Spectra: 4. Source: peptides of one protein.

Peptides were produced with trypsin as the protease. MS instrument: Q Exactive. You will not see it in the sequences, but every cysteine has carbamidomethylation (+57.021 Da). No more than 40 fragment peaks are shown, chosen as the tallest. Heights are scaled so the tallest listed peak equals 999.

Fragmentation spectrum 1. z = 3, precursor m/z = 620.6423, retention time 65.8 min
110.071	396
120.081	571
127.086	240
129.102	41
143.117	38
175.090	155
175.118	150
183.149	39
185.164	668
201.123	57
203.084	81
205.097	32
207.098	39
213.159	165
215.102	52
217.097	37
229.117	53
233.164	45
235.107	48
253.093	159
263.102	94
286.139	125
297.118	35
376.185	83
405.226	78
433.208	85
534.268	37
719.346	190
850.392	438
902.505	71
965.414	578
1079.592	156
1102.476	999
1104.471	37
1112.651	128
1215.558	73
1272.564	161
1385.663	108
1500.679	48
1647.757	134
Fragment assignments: 175.118 y1 +R, 405.226 y3 +MV, 534.268 y4 +E, 719.346 y6 +GQ, 850.392 y7 +M, 965.414 y8 +D, 1102.476 y9 +H, 1215.558 y10 +I, 1385.663 y12 +LG, 1500.679 y13 +D, 1647.757 y14 +F, 213.159 b2 +VL, 185.164 a2, 201.123 DL-CO internal, 229.117 DL internal, 235.107 FD-CO internal, 253.093 HD internal, 263.102 FD internal, 286.139 DLG internal, 376.185 LFD internal, 433.208 FDLG internal, 110.071 immonium H, 120.081 immonium F
Rank 1: VLFDLGIHDMGQEMVR
Conf.: 0.99
Other candidates: none

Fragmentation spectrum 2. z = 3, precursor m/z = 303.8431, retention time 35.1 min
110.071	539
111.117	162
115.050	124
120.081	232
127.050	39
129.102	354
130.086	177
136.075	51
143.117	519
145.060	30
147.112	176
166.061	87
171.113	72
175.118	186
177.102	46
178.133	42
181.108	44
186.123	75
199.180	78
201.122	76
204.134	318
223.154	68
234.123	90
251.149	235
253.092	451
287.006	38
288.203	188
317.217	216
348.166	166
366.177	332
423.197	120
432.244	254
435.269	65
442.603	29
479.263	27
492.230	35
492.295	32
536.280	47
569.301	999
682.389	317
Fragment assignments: 147.112 y1 +K, 204.134 y2 +G, 317.217 y3 +I, 432.244 y4 +D, 569.301 y5 +H, 682.389 y6 +L, 115.050 b2 +GG, 129.102 y1-H2O, 130.086 y1-NH3, 186.123 y2-H2O, 143.117 GL-CO internal, 171.113 GL internal, 223.154 LH-CO internal, 251.149 LH internal, 253.092 HD internal, 366.177 LHD internal, 423.197 HDIG internal, 479.263 LLHD internal, 110.071 immonium H
Rank 1: GGLLHDIGK
Conf.: 0.99
Other candidates: none

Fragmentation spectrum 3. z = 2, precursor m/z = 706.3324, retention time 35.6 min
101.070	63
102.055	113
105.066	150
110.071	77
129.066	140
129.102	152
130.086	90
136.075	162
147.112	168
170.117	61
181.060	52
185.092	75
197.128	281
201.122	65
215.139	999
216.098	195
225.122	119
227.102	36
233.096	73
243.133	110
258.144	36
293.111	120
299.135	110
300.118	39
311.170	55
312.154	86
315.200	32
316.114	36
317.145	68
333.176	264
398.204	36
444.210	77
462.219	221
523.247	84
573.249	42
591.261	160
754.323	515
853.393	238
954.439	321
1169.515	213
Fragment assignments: 147.112 y1 +K, 333.176 y3 +GE, 462.219 y4 +E, 591.261 y5 +E, 754.323 y6 +Y, 853.393 y7 +V, 954.439 y8 +T, 243.133 b2 +EI, 129.102 y1-H2O, 130.086 y1-NH3, 258.144 y2-H2O, 444.210 y4-H2O, 573.249 y5-H2O, 225.122 b2-H2O, 312.154 b3-H2O, 102.055 a1, 215.139 a2, 201.122 IS internal, 216.098 SQ internal, 293.111 YE internal, 299.135 SQT-H2O internal, 316.114 EEG internal, 317.145 SQT internal, 101.070 immonium Q, 136.075 immonium Y
Rank 1: EISQTVYEEGEK
Conf.: 0.99
Other candidates: none

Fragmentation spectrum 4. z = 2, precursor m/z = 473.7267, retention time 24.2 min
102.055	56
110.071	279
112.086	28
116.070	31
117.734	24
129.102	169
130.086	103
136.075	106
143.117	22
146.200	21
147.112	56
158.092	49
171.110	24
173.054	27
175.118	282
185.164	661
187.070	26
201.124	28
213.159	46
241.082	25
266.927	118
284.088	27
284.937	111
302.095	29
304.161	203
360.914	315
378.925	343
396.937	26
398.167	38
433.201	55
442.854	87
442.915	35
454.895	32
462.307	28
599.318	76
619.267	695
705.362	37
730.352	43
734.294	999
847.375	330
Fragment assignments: 175.118 y1 +R, 304.161 y2 +E, 433.201 y3 +E, 619.267 y5 +GE, 734.294 y6 +D, 847.375 y7 +L, 213.159 b2 +VL, 158.092 y1-NH3, 185.164 a2, 173.054 DG internal, 187.070 GE internal, 284.088 DGE-H2O internal, 302.095 DGE internal, 102.055 immonium E, 112.086 immonium R-NH3
Rank 1: VLDGEEER
Conf.: 0.99
Other candidates: none

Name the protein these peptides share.
Ribonuclease Y (rny, A0AA87NRX5, Treponema medium).

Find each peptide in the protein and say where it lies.
VLDGEEER (125-132), EISQTVYEEGEK (287-298), VLFDLGIHDMGQEMVR (299-314), GGLLHDIGK (357-365).

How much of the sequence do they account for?
They account for 45 of the protein's 513 residues (9%).